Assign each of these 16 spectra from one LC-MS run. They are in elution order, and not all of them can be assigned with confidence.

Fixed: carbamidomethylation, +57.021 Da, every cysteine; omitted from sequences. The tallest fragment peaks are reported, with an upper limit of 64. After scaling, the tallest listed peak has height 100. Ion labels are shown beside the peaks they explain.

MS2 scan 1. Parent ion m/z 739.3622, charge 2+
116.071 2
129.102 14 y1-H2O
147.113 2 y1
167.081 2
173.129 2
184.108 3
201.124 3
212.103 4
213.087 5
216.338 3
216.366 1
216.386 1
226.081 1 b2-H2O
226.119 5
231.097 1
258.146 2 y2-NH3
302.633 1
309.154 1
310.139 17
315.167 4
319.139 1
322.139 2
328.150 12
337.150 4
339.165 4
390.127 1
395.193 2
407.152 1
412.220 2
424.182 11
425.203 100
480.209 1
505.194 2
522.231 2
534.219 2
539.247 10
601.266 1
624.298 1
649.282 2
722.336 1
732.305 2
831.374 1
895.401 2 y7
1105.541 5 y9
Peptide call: ENKPITCEMVQK picked at isotope +1
Estimated confidence: medium

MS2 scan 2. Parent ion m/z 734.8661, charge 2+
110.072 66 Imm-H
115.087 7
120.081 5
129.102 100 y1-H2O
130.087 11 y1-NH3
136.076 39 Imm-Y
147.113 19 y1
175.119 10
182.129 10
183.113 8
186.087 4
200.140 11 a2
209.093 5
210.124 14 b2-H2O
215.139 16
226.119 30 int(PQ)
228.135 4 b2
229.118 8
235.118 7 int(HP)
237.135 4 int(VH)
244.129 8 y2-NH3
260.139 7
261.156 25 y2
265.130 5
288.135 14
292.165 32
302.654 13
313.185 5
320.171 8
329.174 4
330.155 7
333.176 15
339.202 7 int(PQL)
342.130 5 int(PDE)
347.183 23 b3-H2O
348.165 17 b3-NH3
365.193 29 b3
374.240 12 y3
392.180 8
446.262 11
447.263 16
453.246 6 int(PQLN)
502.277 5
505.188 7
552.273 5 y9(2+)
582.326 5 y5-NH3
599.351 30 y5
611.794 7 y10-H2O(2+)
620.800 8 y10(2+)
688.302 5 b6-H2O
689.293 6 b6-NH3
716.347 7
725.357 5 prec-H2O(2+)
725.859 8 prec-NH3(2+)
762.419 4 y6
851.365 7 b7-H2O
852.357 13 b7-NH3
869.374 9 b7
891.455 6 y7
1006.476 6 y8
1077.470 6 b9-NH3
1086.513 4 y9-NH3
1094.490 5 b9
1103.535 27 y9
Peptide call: QVHPDEYPQLNK picked at isotope +1
Estimated confidence: high
Matched intensity: 72%; Cleavages seen: 9 of 11

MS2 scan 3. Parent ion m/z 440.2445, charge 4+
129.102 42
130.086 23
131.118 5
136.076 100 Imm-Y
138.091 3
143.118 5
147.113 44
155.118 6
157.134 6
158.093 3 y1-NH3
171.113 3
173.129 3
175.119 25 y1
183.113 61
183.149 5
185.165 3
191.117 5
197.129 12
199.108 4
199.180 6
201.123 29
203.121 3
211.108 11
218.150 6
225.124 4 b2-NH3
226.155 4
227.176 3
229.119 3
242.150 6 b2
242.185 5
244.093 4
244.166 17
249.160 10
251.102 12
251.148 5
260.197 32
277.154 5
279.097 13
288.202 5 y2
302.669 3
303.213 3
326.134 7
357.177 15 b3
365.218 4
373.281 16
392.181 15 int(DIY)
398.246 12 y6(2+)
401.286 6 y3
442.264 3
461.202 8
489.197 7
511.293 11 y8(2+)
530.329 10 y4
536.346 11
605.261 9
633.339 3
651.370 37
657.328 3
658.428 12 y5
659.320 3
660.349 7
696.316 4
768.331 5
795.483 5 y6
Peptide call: LQDIYTPEHKEILR picked at isotope +3
Estimated confidence: high
Matched intensity: 30%; Cleavages seen: 9 of 13

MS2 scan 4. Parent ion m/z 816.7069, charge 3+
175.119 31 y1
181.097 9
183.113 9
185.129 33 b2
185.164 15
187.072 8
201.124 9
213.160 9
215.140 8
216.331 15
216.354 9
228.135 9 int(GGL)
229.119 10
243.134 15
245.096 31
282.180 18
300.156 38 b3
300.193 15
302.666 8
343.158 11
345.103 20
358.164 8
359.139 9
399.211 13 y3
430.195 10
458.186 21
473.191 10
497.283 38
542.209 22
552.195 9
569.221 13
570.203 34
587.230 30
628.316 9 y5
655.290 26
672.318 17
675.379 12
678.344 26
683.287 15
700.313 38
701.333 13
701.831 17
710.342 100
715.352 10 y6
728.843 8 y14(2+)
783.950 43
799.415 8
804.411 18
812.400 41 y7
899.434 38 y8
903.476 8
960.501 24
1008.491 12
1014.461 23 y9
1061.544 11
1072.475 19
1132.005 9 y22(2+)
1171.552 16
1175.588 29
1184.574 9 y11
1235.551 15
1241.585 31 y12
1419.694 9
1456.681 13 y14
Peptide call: ALDAGGTFEESQGGLDSPSTQSHR picked at isotope +1
Estimated confidence: high
Matched intensity: 26%; Cleavages seen: 12 of 23

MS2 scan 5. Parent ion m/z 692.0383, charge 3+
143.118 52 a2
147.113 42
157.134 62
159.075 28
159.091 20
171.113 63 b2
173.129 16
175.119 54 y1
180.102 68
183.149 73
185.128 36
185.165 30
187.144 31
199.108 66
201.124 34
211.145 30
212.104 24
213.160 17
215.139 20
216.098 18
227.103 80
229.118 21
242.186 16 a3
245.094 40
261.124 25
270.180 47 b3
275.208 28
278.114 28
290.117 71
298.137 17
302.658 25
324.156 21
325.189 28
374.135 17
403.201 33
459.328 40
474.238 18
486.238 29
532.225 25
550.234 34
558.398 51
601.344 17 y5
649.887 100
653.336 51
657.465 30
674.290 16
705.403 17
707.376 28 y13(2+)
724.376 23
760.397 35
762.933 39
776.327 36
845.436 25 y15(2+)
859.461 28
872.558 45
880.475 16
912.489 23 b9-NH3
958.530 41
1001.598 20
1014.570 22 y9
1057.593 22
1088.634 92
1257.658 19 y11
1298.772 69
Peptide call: AVVIFEGVNEGEKVNNVVR picked at isotope +2
Estimated confidence: fairly high
Matched intensity: 16%; Cleavages seen: 8 of 18

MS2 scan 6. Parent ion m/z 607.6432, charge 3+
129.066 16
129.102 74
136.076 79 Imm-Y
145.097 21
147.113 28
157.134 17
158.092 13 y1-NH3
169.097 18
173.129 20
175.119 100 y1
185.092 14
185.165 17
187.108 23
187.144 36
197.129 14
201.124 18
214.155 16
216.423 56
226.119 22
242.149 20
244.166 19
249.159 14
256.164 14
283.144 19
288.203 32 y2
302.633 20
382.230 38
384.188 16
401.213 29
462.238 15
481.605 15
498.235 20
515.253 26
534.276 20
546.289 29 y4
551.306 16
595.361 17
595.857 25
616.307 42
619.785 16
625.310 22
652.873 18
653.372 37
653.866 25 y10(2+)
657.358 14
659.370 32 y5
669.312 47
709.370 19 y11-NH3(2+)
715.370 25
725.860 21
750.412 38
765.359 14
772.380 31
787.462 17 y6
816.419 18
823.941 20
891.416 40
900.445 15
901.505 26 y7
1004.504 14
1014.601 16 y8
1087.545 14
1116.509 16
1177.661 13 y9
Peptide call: GDVNQEYLNKLEELR picked at isotope +1
Estimated confidence: fairly high
Runners-up: GDVN[Deamidated]QEYLNKLEELR (very low)
Deamidation and a 13C precursor both add about 1 Da.
Matched intensity: 25%; Cleavages seen: 9 of 14

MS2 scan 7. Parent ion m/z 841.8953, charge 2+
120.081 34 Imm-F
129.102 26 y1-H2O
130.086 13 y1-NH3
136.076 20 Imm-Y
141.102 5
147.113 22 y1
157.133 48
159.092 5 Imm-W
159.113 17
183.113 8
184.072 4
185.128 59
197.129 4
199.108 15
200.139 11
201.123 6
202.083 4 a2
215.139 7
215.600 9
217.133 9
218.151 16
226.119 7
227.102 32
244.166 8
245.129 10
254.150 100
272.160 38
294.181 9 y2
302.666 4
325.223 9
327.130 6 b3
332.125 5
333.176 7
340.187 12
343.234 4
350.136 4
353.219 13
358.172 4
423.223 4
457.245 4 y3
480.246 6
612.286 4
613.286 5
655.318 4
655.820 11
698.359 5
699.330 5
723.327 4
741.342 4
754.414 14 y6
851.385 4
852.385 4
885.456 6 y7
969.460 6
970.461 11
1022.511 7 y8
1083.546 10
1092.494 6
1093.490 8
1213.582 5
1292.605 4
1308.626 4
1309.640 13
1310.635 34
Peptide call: NDPFWHMPSLYFK picked at isotope +1
Estimated confidence: fairly high
Matched intensity: 21%; Cleavages seen: 7 of 12

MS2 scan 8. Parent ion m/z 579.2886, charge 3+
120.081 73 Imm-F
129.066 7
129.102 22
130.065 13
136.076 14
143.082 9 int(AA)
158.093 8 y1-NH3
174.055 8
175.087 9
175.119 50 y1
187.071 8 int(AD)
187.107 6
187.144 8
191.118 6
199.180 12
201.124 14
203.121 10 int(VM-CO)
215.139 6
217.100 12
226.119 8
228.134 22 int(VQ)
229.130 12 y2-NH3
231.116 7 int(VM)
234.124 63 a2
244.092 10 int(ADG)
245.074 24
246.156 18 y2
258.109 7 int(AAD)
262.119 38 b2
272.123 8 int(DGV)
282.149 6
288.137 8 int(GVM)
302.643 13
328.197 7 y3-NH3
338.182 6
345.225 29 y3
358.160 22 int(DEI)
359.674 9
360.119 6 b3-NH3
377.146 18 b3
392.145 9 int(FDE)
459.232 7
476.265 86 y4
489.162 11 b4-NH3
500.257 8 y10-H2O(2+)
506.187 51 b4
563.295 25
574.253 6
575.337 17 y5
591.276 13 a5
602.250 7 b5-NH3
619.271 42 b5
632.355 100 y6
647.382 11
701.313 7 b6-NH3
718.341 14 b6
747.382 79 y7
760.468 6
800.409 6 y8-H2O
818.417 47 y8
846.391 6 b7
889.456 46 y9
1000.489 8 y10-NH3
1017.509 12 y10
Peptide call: NFDEIVQAADGVMVAR picked at isotope +1
Estimated confidence: high
Matched intensity: 80%; Cleavages seen: 14 of 15

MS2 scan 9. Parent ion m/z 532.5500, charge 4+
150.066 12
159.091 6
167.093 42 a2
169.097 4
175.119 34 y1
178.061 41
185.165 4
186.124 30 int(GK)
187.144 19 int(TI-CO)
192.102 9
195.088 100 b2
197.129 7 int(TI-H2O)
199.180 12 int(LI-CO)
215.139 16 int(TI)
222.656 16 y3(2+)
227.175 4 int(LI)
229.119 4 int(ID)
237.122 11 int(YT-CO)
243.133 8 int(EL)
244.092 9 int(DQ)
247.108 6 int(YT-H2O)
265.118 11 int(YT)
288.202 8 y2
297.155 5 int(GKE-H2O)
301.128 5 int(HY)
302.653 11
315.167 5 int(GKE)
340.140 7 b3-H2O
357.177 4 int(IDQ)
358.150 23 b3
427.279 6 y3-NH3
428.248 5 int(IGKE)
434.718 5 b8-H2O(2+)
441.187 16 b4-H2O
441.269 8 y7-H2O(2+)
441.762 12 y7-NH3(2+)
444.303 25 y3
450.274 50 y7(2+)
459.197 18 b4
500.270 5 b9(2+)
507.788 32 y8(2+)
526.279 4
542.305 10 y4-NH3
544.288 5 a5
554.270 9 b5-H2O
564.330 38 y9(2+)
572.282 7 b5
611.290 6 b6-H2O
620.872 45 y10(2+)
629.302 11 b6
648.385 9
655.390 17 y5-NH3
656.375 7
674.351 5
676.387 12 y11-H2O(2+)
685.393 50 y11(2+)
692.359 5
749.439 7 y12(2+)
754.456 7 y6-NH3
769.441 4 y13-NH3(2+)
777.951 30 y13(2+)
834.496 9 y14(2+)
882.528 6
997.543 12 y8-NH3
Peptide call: GHYTIGKELIDQVLDRIR picked at isotope +1
Estimated confidence: high
Matched intensity: 87%; Cleavages seen: 13 of 17

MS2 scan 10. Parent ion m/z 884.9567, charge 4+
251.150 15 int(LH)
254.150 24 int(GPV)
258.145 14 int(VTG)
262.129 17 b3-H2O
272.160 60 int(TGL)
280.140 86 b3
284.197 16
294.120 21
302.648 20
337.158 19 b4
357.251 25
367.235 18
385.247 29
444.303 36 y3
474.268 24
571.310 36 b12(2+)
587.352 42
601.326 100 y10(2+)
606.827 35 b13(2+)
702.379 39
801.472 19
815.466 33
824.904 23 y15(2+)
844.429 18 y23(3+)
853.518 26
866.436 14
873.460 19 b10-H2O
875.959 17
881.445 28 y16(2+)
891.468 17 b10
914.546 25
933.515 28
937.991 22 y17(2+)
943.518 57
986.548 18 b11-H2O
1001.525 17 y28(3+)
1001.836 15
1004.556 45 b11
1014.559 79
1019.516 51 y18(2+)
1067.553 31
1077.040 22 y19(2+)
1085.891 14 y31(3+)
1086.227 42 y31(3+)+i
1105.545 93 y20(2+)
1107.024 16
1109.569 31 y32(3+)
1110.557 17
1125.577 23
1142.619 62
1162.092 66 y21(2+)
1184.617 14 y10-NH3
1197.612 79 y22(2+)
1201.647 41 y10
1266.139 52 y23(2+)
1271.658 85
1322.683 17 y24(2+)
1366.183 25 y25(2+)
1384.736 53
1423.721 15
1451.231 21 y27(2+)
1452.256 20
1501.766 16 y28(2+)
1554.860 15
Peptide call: AHAGPVTGLSLHAIGDYLLSSSADGQWALSDLRR picked at isotope +2
Estimated confidence: high
Matched intensity: 58%; Cleavages seen: 18 of 33

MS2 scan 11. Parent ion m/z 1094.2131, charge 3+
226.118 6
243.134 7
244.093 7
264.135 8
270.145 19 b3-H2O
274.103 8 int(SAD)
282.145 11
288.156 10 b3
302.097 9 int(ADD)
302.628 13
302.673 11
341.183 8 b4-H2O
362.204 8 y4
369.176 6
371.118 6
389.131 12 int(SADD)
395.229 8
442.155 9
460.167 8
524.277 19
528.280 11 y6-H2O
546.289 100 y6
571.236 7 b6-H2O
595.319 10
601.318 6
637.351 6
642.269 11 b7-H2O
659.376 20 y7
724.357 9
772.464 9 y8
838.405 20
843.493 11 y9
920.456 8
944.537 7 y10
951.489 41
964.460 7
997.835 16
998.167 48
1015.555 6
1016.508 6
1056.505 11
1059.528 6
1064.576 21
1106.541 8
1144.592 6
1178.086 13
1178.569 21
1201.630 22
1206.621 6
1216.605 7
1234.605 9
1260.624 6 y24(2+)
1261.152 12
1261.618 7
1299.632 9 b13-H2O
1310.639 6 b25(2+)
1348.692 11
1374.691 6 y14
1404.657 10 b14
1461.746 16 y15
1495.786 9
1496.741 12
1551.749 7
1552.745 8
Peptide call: SISADDAVCLLTASYHLSTEEATALLPSGGTK picked at isotope +2
Estimated confidence: fairly high
Matched intensity: 38%; Cleavages seen: 11 of 31

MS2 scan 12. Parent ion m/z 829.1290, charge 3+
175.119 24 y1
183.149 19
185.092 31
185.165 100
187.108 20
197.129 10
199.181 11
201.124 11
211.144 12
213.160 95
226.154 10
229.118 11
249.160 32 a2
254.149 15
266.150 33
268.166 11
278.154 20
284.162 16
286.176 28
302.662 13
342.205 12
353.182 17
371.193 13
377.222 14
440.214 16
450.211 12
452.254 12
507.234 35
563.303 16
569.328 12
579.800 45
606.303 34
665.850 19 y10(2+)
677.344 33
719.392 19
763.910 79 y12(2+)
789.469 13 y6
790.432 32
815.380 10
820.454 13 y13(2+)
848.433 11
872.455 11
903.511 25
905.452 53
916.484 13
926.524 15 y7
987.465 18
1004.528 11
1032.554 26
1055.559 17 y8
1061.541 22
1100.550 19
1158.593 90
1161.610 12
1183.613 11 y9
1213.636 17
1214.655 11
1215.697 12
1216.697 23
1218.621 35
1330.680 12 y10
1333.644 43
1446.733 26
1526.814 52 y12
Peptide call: YLPSVSVVIPVFQEHWTTLLR picked at isotope +1
Estimated confidence: fairly high
Matched intensity: 18%; Cleavages seen: 8 of 20

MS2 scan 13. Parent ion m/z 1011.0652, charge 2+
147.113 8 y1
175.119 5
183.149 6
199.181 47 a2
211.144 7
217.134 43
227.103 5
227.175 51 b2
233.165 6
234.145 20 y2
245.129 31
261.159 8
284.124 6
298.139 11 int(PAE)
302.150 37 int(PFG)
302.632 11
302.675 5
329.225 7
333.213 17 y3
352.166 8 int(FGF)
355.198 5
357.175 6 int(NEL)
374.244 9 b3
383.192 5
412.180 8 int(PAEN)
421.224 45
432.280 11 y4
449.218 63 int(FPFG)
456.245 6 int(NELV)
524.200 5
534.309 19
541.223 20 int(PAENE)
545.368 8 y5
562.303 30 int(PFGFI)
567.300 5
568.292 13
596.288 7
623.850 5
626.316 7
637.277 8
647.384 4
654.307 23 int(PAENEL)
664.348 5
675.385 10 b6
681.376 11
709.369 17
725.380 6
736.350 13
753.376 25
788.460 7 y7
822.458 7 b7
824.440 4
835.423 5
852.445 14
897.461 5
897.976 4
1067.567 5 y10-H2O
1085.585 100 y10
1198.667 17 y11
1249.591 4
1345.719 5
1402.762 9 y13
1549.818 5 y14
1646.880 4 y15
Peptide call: LIFPFGFIPAENELVVSK picked at isotope +1
Estimated confidence: high
Matched intensity: 59%; Cleavages seen: 13 of 17

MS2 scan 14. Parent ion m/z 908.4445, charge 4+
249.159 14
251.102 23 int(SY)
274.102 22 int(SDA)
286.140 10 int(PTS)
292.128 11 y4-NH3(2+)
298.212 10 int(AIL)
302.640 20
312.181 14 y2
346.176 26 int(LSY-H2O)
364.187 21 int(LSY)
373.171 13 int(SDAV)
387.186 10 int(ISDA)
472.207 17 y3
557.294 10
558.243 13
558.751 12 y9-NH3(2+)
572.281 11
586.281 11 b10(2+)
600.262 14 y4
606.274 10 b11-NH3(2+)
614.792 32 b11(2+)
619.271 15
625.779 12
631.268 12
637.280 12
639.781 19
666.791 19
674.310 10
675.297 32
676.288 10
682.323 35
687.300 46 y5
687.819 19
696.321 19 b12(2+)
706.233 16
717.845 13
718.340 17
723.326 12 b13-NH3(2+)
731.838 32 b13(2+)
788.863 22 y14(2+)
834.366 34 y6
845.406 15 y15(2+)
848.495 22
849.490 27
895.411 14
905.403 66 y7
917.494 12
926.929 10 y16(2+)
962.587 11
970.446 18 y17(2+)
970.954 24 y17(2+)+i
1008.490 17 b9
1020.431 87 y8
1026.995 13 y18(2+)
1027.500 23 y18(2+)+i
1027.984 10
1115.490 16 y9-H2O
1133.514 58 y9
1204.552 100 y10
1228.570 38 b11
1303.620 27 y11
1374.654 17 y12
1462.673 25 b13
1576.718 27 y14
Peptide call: LPTSPHNFNYGYAILSYISDAVALDAFSQCHR picked at isotope +3
Estimated confidence: high
Matched intensity: 71%; Cleavages seen: 21 of 31

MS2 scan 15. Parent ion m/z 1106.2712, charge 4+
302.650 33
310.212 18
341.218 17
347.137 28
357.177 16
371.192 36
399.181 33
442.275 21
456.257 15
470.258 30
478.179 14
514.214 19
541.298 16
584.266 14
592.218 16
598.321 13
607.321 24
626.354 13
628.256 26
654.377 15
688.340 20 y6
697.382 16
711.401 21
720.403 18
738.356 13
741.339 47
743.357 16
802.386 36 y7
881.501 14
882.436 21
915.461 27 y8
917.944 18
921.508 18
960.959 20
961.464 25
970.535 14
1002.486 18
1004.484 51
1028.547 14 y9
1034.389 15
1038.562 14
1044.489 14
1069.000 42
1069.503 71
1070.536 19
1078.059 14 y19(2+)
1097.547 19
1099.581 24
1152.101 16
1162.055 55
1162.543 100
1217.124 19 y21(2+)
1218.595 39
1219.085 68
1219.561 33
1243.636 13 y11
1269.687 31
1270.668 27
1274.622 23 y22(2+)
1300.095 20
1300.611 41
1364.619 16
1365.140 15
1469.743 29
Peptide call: VGPFSN[Deamidated]WLEQTEEDLQDMFIADRVEEVSQLINGHEAFK
Estimated confidence: low
Runners-up: VGPFSNWLEQTEEDLQDMFIADRVEEVSQLINGHEAFK picked at isotope +1 (very low); VGPFSNWLEQ[Deamidated]TEEDLQDMFIADRVEEVSQLINGHEAFK (very low); VGPFSNWLEQTEEDLQ[Deamidated]DMFIADRVEEVSQLINGHEAFK (very low)
Deamidation and a 13C precursor both add about 1 Da.

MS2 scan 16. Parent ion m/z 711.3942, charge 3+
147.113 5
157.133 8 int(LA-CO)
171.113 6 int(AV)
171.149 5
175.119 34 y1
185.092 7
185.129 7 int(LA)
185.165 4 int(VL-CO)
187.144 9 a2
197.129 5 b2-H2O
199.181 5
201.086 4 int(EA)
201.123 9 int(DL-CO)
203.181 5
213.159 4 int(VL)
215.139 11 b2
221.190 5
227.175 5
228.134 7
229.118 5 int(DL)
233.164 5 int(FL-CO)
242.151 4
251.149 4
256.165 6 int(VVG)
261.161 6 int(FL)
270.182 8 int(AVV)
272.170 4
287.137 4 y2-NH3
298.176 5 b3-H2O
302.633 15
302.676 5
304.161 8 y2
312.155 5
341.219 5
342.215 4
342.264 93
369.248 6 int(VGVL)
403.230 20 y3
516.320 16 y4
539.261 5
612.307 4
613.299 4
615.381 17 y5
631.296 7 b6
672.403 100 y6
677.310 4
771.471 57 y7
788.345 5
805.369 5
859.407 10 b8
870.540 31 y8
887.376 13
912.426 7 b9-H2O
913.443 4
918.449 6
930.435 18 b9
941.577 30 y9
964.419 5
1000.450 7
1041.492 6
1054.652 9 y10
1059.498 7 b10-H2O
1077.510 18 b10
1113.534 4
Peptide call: ITTEADLDAFLAVVGVLVER picked at isotope +1
Estimated confidence: high
Matched intensity: 66%; Cleavages seen: 14 of 19

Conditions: The analysed material came from Echinococcus multilocularis. The sample: material: metacestode vesicle tissue; method: nanoLC C18, Q Exactive, data-dependent label-free. Enzyme: trypsin. Fragmentation = HCD.